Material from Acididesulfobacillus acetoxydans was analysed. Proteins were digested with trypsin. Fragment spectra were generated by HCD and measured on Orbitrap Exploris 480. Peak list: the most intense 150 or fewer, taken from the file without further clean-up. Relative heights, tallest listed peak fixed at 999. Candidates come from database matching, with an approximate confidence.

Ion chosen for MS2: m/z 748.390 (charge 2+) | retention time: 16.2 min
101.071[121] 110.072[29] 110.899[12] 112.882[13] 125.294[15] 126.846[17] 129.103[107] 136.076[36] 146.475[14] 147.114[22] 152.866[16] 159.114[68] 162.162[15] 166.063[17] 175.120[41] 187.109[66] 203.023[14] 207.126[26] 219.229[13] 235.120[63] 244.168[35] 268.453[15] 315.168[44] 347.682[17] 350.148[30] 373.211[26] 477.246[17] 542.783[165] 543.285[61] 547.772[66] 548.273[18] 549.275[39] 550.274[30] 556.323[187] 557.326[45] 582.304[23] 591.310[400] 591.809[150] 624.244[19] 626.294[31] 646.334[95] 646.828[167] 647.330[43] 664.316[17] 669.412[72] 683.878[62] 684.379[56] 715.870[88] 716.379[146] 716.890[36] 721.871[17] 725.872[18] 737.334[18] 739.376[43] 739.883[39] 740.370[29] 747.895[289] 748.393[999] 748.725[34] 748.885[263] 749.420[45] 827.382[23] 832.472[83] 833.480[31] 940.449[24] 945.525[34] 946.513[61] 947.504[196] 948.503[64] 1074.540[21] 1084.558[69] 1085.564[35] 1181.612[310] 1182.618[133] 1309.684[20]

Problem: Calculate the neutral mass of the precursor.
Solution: 1494.765 Da, i.e. (m/z − 1.00728) × 2.

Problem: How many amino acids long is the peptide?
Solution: It has 13 residues.

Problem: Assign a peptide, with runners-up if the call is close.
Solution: SVQPHDYLPGQVR
Match confidence: confident

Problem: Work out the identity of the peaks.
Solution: imm(Q) = 101.07, imm(H) = 110.07, imm(Y) = 136.08, a2 = 159.11, y1 = 175.12, b2 = 187.11, internal-PH-CO = 207.13, internal-PH = 235.12, b3 = 315.17, internal-PHD = 350.15, y9^2 = 542.78, y9^2 M+1 = 543.29, b10^2 = 547.77, b10^2 M+1 = 548.27, b5 = 549.28, y5 = 556.32, y5 M+1 = 557.33, y10-H2O^2 = 582.30, y10^2 = 591.31, y10^2 M+1 = 591.81, internal-PHDYL = 626.29, y11-H2O^2 = 646.33, y11-NH3^2 = 646.83, y11-NH3^2 M+1 = 647.33, b6 = 664.32, y6 = 669.41, p^2 = 748.39, y7 = 832.47, y7 M+1 = 833.48, b8 = 940.45, y8 = 947.50, y8 M+1 = 948.50, y9 = 1084.56, y9 M+1 = 1085.56, y10 = 1181.61, y10 M+1 = 1182.62, y11 = 1309.68

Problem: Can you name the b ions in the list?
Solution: b2, b3, b5, b6, b8 and b10.

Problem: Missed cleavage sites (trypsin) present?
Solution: No missed sites.

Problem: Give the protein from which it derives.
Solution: NAD dependent epimerase/dehydratase family (DEACI_2861, A0A8S0W423), residues 304 to 316.

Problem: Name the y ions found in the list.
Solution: y1, y5, y6, y7, y8, y9, y10 and y11.